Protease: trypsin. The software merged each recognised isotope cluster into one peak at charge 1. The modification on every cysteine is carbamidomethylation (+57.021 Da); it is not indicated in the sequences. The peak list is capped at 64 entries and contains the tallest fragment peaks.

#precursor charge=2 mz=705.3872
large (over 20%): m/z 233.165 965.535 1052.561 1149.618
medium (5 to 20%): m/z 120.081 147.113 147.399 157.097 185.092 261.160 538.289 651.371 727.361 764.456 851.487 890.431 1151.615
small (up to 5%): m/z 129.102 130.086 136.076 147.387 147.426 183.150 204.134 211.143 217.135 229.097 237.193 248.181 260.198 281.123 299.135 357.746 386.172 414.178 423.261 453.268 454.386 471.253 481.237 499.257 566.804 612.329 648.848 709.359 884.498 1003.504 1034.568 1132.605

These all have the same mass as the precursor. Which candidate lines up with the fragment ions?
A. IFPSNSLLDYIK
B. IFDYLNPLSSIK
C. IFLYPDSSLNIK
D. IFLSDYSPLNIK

Choice A, IFPSNSLLDYIK. Ion matches (b and y): 12 for A, 6 for B, 5 for C and 5 for D.

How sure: confident
Marked peaks:
1149.618	y10
1052.561	y9
233.165	a2
965.535	y8
120.081	immonium F
851.487	y7
651.371	y5
538.289	y4
261.160	b2
147.113	y1
185.092	internal PS
764.456	y6
157.097	internal PS-CO
423.261	y3
299.135	internal PSN
136.076	immonium Y
566.804	y10-NH3^2+
260.198	y2
130.086	y1-NH3
129.102	y1-H2O
281.123	internal PSN-H2O
648.848	y11^2+